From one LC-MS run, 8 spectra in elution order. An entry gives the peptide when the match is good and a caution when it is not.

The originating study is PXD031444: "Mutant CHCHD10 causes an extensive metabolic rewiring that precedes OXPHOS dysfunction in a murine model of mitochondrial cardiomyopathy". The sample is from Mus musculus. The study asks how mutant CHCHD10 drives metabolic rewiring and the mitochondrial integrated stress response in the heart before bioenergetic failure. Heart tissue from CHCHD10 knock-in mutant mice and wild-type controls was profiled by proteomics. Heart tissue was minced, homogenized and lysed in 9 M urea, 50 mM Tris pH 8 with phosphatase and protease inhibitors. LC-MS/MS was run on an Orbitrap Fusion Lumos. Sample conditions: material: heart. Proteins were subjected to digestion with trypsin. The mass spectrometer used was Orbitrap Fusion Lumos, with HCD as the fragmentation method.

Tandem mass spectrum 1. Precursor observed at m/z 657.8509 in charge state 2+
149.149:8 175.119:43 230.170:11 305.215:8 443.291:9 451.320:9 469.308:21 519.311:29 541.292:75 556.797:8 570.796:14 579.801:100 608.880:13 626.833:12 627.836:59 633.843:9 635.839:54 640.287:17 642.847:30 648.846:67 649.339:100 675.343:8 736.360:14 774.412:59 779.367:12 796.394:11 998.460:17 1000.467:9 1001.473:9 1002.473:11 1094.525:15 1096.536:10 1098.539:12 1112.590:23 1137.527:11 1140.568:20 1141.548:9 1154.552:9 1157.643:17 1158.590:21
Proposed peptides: {"[+304.2071]-VDVSPTSQR and a sodium ion in place of a proton (+21.982 Da), position not fixed by the fragments": "35%", "none of these": "65%"}
Neutral mass: 1313.687 Da
Ion assignments:
y1	175.119
intact tag	305.215
b2	541.292
prec-H2O^2	648.846
prec-NH3^2	649.339
y6	675.343
y7	774.412

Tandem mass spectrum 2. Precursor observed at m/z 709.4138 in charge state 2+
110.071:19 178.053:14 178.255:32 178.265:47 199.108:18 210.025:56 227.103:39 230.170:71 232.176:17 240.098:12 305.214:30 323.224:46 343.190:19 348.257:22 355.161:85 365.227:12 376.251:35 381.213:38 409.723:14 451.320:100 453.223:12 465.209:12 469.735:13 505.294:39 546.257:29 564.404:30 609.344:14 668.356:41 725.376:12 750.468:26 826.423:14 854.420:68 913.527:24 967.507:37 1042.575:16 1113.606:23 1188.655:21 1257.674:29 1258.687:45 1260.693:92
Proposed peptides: {"[+304.2071]-AEYGEIK[+304.2071]": "99%"}
Modifications: a TMTpro tag on the N-terminus and a TMTpro tag on K7 | Monoisotopic mass: 1416.8110 Da | Error: +1.5 ppm | Matched intensity: 37% | Neutral mass: 1416.813 Da
Ion assignments:
intact tag	305.214
a1	348.257
b1	376.251
y1	451.320
b2	505.294
y2	564.404
b3	668.356
b4	725.376
y4	750.468
a5	826.423
b5	854.420
y5	913.527
b6	967.507
y6	1042.575

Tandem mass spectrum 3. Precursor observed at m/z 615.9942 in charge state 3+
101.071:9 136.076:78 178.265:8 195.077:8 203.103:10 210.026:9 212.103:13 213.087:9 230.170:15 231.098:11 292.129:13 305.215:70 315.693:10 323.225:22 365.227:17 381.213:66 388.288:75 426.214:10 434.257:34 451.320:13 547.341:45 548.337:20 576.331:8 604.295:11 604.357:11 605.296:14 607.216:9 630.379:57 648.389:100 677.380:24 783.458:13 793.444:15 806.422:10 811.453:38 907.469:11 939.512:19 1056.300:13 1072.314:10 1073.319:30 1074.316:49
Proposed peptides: {"[+304.2071]-ELTYQTEED[-18.0106]K[+304.2071]": "85%", "none of these": "15%"}
Modifications: a TMTpro tag on the N-terminus, dehydration on D9 and a TMTpro tag on K10 | Monoisotopic mass: 1844.9653 Da | Error: -2.5 ppm | Matched intensity: 59% | Protein's organism: Mus musculus | Neutral mass: 1844.961 Da
Ion assignments:
imm. Q	101.071
imm. Y	136.076
internal TE-CO	203.103
internal TE-H2O	213.087
internal TE	231.098
internal YQ	292.129
intact tag	305.215
b1	434.257
y1	451.320
b2	547.341
y2	548.337
b3-H2O	630.379
b3	648.389
y3	677.380
a4	783.458
b4-H2O	793.444
y4	806.422
b4	811.453
y5	907.469
b5	939.512

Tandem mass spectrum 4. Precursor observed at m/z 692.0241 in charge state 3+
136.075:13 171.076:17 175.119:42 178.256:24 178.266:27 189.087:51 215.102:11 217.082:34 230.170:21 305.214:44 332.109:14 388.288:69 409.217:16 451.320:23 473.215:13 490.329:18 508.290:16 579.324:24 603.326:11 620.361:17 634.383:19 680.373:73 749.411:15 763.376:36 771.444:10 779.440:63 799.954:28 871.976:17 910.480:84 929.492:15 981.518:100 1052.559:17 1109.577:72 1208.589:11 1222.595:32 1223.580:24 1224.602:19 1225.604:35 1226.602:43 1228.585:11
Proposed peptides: {"SEDGSGK[+304.2071]GAAMVTAVAYR": "99%"}
Modifications: a TMTpro tag on K7 | Monoisotopic mass: 2073.0485 Da | Error: +0.9 ppm | Matched intensity: 63% | Protein's organism: Mus musculus | Neutral mass: 2073.050 Da
Ion assignments:
imm. Y	136.075
y1	175.119
a2	189.087
b2	217.082
intact tag	305.214
b3	332.109
y3	409.217
internal GK[+304.2071]	490.329
y4	508.290
y5	579.324
internal GSGK[+304.2071]	634.383
y6	680.373
y12^2	771.444
y7	779.440
y13^2	799.954
y15^2	871.976
y8	910.480
y16^2	929.492
y9	981.518
y10	1052.559
y11	1109.577

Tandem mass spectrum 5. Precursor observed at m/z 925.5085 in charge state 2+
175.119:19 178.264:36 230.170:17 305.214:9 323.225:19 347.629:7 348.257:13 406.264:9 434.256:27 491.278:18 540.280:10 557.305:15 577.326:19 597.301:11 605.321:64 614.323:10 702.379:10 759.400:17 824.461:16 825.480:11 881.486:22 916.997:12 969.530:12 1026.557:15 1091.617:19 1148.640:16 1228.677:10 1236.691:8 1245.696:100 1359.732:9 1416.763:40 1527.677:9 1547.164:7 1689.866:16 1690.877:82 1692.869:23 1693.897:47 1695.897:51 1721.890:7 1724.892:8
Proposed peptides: {"[+304.2071]-EGNPGPLGPIGP[+15.9949]P[+15.9949]GVR": "70%", "none of these": "30%"}
Neutral mass: 1849.002 Da
Ion assignments:
y1	175.119
intact tag	305.214
a1	406.264
b1	434.256
b2	491.278
y5-NH3	540.280
y5	557.305
a3	577.326
y6-NH3	597.301
b3	605.321
y6	614.323
b4	702.379
b5	759.400
y8	824.461
y9	881.486
prec-NH3^2	916.997
b7	969.530
b8	1026.557
y11	1091.617
y12	1148.640
y13-NH3	1228.677
b10	1236.691
y13	1245.696
y14	1359.732
y15	1416.763

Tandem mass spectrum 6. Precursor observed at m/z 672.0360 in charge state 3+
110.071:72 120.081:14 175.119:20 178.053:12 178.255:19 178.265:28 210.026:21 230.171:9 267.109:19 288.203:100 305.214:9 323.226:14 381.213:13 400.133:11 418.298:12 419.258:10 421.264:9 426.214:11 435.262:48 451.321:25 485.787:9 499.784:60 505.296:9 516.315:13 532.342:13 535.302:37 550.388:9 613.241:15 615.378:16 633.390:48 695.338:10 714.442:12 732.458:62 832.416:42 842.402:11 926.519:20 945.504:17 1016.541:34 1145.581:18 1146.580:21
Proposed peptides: {"[+304.2071]-NLTVHEAIGSGDLDLR": "99%"}
Modifications: a TMTpro tag on the N-terminus | Monoisotopic mass: 2013.0816 Da | Error: +2.3 ppm | Matched intensity: 71% | Protein's organism: Mus musculus | Neutral mass: 2013.086 Da
Ion assignments:
imm. H	110.071
y1	175.119
internal HE	267.109
y2	288.203
intact tag	305.214
b1	419.258
b5^2	435.262
b6^2	499.784
y4	516.315
b2	532.342
b7^2	535.302
b3-H2O	615.378
b3	633.390
b4-H2O	714.442
b4	732.458
y8	832.416
y9	945.504
y10	1016.541
y11	1145.581
y11 M+1	1146.580

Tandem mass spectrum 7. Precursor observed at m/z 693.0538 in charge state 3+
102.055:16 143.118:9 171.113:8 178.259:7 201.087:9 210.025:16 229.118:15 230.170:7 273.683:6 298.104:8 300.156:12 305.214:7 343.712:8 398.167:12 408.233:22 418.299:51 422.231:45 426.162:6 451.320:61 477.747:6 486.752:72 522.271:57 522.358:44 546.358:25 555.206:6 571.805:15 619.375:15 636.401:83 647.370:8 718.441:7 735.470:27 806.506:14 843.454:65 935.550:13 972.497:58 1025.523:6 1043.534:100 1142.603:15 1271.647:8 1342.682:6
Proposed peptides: {"[+304.2071]-LQD[-18.0106]AEEAVEAVNAK[+304.2071]": "60%", "[+304.2071]-LQDAE[-18.0106]EAVEAVNAK[+304.2071]": "30%"}
Neutral mass: 2076.140 Da
Ion assignments for the leading candidate:
imm. E	102.055
internal AV-CO	143.118
internal AV	171.113
internal AE	201.087
internal VE	229.118
internal D[-18.0106]AE	298.104
internal EAV	300.156
intact tag	305.214
b1	418.299
internal QD[-18.0106]AE	426.162
y1	451.320
y2	522.358
b2	546.358
y3-NH3	619.375
y3	636.401
y4-NH3	718.441
y4	735.470
y5	806.506
b5	843.454
y6	935.550
b6	972.497
b7-H2O	1025.523
b7	1043.534
b8	1142.603
b9	1271.647
b10	1342.682

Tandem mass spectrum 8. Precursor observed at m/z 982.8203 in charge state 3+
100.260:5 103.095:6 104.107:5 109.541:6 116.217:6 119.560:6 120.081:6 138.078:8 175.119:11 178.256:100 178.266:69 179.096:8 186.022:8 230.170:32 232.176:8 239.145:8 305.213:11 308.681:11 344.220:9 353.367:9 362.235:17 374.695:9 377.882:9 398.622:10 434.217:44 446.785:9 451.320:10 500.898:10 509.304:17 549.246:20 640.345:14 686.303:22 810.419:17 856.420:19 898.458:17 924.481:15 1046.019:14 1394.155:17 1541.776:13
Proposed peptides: {"[+304.2071]-GFMTN[+0.9840]GADIDEC[+57.0215]K[+304.2071]VIHDVC[+57.0215]R": "90%"}
Modifications: a TMTpro tag on the N-terminus, deamidation on N5, carbamidomethylation on C12, a TMTpro tag on K13 and carbamidomethylation on C19 | Monoisotopic mass: 2945.4331 Da | Error: +2.0 ppm | Matched intensity: 39% | Protein's organism: Mus musculus | Neutral mass: 2945.439 Da
Ion assignments:
imm. F	120.081
y1	175.119
intact tag	305.213
b1	362.235
y3	434.217
b2	509.304
y4	549.246
b3	640.345
y5	686.303
y10^2	810.419
b5	856.420
y7	898.458
y12^2	924.481
y15^2	1046.019